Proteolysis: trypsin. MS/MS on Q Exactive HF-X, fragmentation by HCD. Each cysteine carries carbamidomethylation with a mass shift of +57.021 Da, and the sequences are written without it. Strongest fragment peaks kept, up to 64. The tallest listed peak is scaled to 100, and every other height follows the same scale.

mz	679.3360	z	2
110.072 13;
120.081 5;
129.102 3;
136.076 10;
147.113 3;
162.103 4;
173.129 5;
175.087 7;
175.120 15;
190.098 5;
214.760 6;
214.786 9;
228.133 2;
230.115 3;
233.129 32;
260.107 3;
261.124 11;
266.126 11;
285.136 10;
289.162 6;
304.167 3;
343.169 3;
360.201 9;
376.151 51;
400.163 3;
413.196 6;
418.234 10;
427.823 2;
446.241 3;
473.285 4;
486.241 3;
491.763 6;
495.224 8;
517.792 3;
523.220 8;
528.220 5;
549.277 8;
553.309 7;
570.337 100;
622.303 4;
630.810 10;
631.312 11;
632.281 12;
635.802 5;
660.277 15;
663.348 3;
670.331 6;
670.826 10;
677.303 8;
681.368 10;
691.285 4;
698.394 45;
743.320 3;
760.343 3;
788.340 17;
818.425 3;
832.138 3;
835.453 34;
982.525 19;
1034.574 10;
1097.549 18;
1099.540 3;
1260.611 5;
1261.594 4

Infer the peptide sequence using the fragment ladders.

The precursor has m/z 679.3360 and charge 2+, which gives a neutral mass of 1356.657 Da.

y ladder as read from the C-terminus, with water plus a proton (19.018) as the base:
y1 175.120: +156.102 = R
y2 289.162: +114.042 = N
y3 360.201: +71.039 = A
y4 473.285: +113.084 = L/I
y5 570.337: +97.052 = P
y6 698.394: +128.057 = Q
y7 835.453: +137.059 = H
y8 982.525: +147.072 = F
y9 1097.549: +115.024 = D
y10 1260.611: +163.062 = Y
Subtract the last y ion from the whole peptide (MH+): 97.05 = P

b-ion series, N-terminus onward, starting at 1.007 (a proton):
b2 261.124: +260.117 = a gap, perhaps L/I + M(+15.99), or P + Y
b3 376.151: +115.027 = D
b4 523.220: +147.069 = F
b5 660.277: +137.057 = H
b6 788.340: +128.063 = Q

We match the spectrum to PYDFHQPLANR, calculated mass 1356.657 Da. These steps cannot tell L from I.

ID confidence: 0.99
Peaks accounted for:
175.12,y1
289.16,y2
360.20,y3
473.29,y4
570.34,y5
698.39,y6
835.45,y7
418.23,y7^2
982.53,y8
491.76,y8^2
1097.55,y9
549.28,y9^2
1260.61,y10
630.81,y10^2
261.12,b2
376.15,b3
523.22,b4
660.28,b5
788.34,b6
343.17,y3-NH3
553.31,y5-NH3
681.37,y6-NH3
818.43,y7-NH3
622.30,y10-NH3^2
233.13,a2
495.22,a4
632.28,a5
760.34,a6
670.33,precursor-H2O^2
670.83,precursor-NH3^2
266.13,HQ internal
285.14,FH internal
400.16,DFH internal
413.20,FHQ internal
528.22,DFHQ internal
110.07,H immonium
120.08,F immonium
136.08,Y immonium
631.31,y10^2 iso1